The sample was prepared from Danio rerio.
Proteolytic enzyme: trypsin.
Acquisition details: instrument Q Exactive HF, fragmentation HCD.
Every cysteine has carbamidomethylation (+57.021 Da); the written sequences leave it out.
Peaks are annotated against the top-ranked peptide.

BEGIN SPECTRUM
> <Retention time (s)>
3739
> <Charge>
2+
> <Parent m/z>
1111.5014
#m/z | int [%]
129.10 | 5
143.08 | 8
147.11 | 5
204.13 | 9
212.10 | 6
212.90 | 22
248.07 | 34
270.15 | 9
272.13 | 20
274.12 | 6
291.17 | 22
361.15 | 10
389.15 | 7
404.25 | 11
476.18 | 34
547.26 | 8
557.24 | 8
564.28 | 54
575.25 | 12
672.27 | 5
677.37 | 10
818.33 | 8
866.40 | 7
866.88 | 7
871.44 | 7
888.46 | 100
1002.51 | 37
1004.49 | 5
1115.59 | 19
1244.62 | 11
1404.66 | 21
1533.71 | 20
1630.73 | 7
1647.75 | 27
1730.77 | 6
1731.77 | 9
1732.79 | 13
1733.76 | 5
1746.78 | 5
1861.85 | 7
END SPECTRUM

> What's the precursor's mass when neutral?
2220.988 Da, the result of (m/z minus 1.00728) times 2.

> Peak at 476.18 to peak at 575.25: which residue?
A residue mass of 99.07, that of valine (V), matches the observed gap of 99.07.

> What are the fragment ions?
| m/z | ion |
|---|---|
| 147.11 | y1 +K |
| 204.13 | y2 +G |
| 291.17 | y3 +S |
| 404.25 | y4 +L |
| 564.28 | y5 +C |
| 677.37 | y6 +I |
| 888.46 | y8 +PN |
| 1002.51 | y9 +N |
| 1115.59 | y10 +L |
| 1404.66 | y12 +CE |
| 1533.71 | y13 +E |
| 1647.75 | y14 +N |
| 1861.85 | y16 +DV |
| 248.07 | b2 +SC |
| 361.15 | b3 +L |
| 476.18 | b4 +D |
| 575.25 | b5 +V |
| 818.33 | b7 +NE |
| 129.10 | y1-H2O |
| 547.26 | y5-NH3 |
| 871.44 | y8-NH3 |
| 1630.73 | y14-NH3 |
| 557.24 | b5-H2O |
| 672.27 | b6-NH3 |
| 212.10 | NP internal |
| 274.12 | CL internal |
| 389.15 | CLD internal |

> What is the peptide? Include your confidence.
SCLDVNECELNPNICLSGK
Match confidence: high

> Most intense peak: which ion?
m/z 888.46, ion y8, the last 8 residues (PNICLSGK), charge 1+.

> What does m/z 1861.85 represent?
m/z 1861.85: y16, the last 16 residues (DVNECELNPNICLSGK), charge 1+.

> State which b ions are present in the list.
b2, b3, b4, b5 and b7.